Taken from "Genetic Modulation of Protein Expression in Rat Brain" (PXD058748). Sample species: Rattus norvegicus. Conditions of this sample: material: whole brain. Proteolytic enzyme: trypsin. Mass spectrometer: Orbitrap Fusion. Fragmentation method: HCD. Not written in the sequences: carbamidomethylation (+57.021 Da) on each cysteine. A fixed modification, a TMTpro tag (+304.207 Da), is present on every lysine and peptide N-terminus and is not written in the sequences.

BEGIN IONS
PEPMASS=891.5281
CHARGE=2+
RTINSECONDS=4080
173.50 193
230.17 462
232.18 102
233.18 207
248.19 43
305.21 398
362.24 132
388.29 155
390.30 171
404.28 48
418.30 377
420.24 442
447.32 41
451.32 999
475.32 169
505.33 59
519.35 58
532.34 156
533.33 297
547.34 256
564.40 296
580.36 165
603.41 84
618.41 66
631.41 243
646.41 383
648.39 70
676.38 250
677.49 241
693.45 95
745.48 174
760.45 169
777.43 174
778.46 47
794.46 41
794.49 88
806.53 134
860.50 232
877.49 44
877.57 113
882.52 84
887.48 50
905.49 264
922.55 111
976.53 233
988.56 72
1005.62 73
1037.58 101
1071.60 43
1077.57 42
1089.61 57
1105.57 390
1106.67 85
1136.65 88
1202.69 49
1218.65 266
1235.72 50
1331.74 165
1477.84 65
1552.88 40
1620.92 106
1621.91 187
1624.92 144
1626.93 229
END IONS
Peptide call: DLIVDQTIEK
ID confidence: 50%
Other possibilities: DLLVDQTIEK [50%]
The I/L forms fit the peaks equally well.
Observed mass: 1781.042 Da
Interpreted peaks, assuming the first:
y1: 451.32
y2: 580.36
y3: 693.45
y4: 794.49
y5: 922.55
y6: 1037.58
y7: 1136.65
b1: 420.24
b2: 533.33
b3: 646.41
b4: 745.48
b5: 860.50
b6: 988.56
b7: 1089.61
b8: 1202.69
b9: 1331.74
b7-18: 1071.60
a2: 505.33
a3: 618.41
parent-18(2+): 882.52
cleaved tag: 305.21